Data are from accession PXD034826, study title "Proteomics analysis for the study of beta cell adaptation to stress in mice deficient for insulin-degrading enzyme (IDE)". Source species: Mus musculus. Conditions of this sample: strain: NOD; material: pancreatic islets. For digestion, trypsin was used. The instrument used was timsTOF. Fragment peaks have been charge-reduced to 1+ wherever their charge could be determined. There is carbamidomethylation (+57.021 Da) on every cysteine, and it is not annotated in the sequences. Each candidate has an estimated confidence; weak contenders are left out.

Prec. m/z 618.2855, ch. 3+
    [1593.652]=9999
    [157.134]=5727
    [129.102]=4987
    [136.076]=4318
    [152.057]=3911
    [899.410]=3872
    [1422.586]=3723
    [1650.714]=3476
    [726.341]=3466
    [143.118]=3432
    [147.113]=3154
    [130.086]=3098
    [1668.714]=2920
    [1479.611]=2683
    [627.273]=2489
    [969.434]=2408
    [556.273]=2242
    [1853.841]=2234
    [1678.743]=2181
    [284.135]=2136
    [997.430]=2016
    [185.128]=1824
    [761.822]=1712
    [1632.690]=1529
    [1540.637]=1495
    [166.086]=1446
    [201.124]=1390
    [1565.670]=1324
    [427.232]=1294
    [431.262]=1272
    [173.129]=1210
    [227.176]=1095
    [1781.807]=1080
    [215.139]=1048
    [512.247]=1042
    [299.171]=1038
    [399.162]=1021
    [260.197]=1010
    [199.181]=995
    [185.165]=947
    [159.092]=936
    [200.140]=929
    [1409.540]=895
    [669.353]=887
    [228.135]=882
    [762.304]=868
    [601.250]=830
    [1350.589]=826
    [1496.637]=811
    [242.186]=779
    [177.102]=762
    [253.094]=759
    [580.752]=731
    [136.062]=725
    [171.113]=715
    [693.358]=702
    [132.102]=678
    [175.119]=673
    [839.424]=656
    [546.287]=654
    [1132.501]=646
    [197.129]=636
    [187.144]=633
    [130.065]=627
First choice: ALEQFLQEYFDGNLK plus a calcium ion in place of two protons (+37.947 Da), site not determined, 90%
Protein match: Protein disulfide-isomerase A3 (Pdia3, P27773)
Residues: 348-362
Organism: Mus musculus
Assignments:
    [1593.652]=9999 "b13+"
    [157.134]=5727 "a2+"
    [129.102]=4987 "y1-H2O+"
    [136.076]=4318 "immonium Y"
    [152.057]=3911 "?"
    [899.410]=3872 "?"
    [1422.586]=3723 "b11+"
    [1650.714]=3476 "y13-H2O+"
    [726.341]=3466 "?"
    [143.118]=3432 "?"
    [147.113]=3154 "y1+"
    [130.086]=3098 "y1-NH3+"
    [1668.714]=2920 "y13+"
    [1479.611]=2683 "b12+"
    [627.273]=2489 "?"
    [969.434]=2408 "a8+"
    [556.273]=2242 "?"
    [1853.841]=2234 "?"
    [1678.743]=2181 "?"
    [284.135]=2136 "?"
    [997.430]=2016 "b8+"
    [185.128]=1824 "b2+"
    [761.822]=1712 "?"
    [1632.690]=1529 "?"
    [1540.637]=1495 "?"
    [166.086]=1446 "?"
    [201.124]=1390 "?"
    [1565.670]=1324 "?"
    [427.232]=1294 "?"
    [431.262]=1272 "y4+"
    [173.129]=1210 "?"
    [227.176]=1095 "?"
    [1781.807]=1080 "y14+"
    [215.139]=1048 "?"
    [512.247]=1042 "?"
    [299.171]=1038 "?"
    [399.162]=1021 "?"
    [260.197]=1010 "y2+"
    [199.181]=995 "?"
    [185.165]=947 "?"
    [159.092]=936 "?"
    [200.140]=929 "int NL-CO"
    [1409.540]=895 "?"
    [669.353]=887 "?"
    [228.135]=882 "int NL"
    [762.304]=868 "?"
    [601.250]=830 "?"
    [1350.589]=826 "?"
    [1496.637]=811 "?"
    [242.186]=779 "y2-H2O+"
    [177.102]=762 "?"
    [253.094]=759 "?"
    [580.752]=731 "?"
    [136.062]=725 "?"
    [171.113]=715 "?"
    [693.358]=702 "y6+"
    [132.102]=678 "?"
    [175.119]=673 "?"
    [839.424]=656 "?"
    [546.287]=654 "y5+"
    [1132.501]=646 "?"
    [197.129]=636 "?"
    [187.144]=633 "?"
    [130.065]=627 "?"